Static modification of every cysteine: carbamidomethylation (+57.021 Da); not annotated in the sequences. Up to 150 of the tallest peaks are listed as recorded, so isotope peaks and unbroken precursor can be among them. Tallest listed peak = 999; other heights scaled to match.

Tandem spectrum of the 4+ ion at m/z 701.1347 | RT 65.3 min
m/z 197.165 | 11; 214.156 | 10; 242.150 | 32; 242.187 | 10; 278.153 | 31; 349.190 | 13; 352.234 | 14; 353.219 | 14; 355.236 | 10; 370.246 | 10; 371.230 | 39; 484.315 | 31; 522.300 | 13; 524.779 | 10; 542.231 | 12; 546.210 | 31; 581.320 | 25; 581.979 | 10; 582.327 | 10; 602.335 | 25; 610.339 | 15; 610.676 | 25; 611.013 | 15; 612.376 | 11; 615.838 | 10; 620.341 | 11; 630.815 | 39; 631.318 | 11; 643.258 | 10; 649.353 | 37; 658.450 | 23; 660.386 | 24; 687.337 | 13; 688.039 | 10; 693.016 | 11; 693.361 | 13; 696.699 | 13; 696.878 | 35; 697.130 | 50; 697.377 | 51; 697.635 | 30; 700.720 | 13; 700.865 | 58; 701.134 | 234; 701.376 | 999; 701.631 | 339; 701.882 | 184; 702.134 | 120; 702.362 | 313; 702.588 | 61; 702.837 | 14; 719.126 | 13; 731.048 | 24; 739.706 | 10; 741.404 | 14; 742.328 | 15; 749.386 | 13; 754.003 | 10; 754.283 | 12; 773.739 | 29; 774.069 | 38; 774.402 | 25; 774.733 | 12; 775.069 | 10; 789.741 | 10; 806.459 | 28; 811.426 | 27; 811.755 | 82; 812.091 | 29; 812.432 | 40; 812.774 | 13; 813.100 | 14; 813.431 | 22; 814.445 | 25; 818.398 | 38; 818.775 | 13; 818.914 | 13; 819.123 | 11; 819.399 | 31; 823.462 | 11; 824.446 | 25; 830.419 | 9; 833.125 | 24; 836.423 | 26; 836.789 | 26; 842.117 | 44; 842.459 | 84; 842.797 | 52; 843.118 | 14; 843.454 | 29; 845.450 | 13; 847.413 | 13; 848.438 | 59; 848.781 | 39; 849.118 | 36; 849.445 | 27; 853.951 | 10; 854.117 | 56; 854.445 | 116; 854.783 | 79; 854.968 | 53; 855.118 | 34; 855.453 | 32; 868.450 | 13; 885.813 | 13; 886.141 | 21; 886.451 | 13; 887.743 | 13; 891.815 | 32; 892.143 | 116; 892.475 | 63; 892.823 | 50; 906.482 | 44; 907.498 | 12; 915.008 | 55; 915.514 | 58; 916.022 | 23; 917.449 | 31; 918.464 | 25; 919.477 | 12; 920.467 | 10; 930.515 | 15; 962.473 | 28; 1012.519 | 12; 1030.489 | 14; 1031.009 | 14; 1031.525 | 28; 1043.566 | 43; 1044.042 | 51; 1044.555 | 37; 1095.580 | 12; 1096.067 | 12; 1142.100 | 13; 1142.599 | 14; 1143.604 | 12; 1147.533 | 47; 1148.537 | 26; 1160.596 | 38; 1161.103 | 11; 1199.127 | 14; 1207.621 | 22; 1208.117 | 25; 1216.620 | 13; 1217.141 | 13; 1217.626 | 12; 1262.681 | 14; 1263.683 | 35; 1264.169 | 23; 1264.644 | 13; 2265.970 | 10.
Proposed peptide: KLQLEETMPSPYGRRIIPEITAMK, probability 90%
PTMs: none; Calculated monoisotopic mass: 2800.4979 Da; Error: +4.2 ppm; Share of listed intensity explained: 25%; Bonds covered: 11 of 23; Protein match: DNA topoisomerase 2-beta (TOP2B, Q02880); Taxon: Homo sapiens; Observed mass: 2800.510 Da; Residues whose order the peaks leave open: P9-T21
Identified fragments: [(242.187, "b2"), (278.153, "y2"), (349.190, "y3"), (352.234, "b3-H2O"), (353.219, "b3-NH3"), (355.236, "internal LQL"), (370.246, "b3"), (610.339, "y16+++"), (610.676, "y16+++ 13C"), (611.013, "y16+++ 13C2"), (612.376, "b5"), (696.878, "prec-NH3++++"), (697.130, "prec-NH3++++ 13C"), (697.377, "prec-NH3++++ 13C2"), (701.134, "prec++++"), (741.404, "b6"), (773.739, "y20+++"), (774.069, "y20+++ 13C"), (774.402, "y20+++ 13C2"), (774.733, "y20+++ 13C3"), (811.426, "y21+++"), (814.445, "y14-NH3++"), (824.446, "b7-H2O"), (842.117, "b22+++"), (842.459, "b7"), (854.117, "y22+++"), (854.445, "y22+++ 13C"), (854.783, "y22+++ 13C2"), (855.118, "y22+++ 13C3"), (885.813, "b23+++"), (886.141, "b23+++ 13C"), (891.815, "y23+++"), (906.482, "y16-NH3++"), (915.008, "y16++"), (915.514, "y16++ 13C"), (916.022, "y16++ 13C2"), (1095.580, "y19++"), (1207.621, "y21-H2O++"), (1208.117, "y21-H2O++ 13C"), (1216.620, "y21++"), (1262.681, "b22++")]

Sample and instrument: Sample origin: Homo sapiens. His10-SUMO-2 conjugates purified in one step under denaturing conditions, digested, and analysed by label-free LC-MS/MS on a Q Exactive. Sample conditions: strain: U2OS; treatment: untreated; time: 0 h; extract: His10-SUMO-2 conjugate purification (denaturing). Proteins were cut into peptides with trypsin. Spectra were acquired by HCD fragmentation.